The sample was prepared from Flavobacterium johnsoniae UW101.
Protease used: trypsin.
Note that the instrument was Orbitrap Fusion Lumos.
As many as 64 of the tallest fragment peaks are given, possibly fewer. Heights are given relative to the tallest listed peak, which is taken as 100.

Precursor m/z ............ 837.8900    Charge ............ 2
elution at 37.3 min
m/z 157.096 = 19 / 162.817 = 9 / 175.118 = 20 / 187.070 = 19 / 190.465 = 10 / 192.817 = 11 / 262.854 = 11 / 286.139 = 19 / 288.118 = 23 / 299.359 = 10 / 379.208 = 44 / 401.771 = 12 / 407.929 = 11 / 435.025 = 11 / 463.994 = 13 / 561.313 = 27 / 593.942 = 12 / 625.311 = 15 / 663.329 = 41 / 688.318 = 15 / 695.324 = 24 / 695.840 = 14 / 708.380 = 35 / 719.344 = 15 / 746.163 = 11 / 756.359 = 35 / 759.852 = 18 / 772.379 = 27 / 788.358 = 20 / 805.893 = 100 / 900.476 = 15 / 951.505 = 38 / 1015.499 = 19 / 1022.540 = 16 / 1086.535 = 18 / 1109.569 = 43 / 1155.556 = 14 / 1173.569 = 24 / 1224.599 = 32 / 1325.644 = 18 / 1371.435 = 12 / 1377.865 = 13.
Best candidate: VGETDSADKFM[Oxidation]VFGR
Match confidence: secure
PTMs: oxidation on M11
Chemical formula: C72H111N19O25S
Calculated monoisotopic mass: 1673.7719 Da
Explained intensity: 77%
Bond coverage: 11 of 14
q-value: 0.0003
Protein match: Large ribosomal subunit assembly factor BipA (bipA, A5FA32)
Residues: 345-359
Species: Flavobacterium johnsoniae
Assignments: y1 at 175.118, y3 at 379.208, y5 at 625.311, y6 at 772.379, y7 at 900.476, y8 at 1015.499, y9 at 1086.535, y10 at 1173.569, y12++ at 695.324, y13++ at 759.852, y14++ at 788.358, b2 at 157.096, b3 at 286.139, y5-CH4SO at 561.313, y6-CH4SO at 708.380, y8-CH4SO at 951.505, y9-CH4SO at 1022.540, y10-CH4SO at 1109.569, y10-H2O at 1155.556, y11-CH4SO at 1224.599, y12-CH4SO at 1325.644, y12-CH4SO++ at 663.329, y14-CH4SO++ at 756.359, precursor-CH4SO++ at 805.893, int. GET at 288.118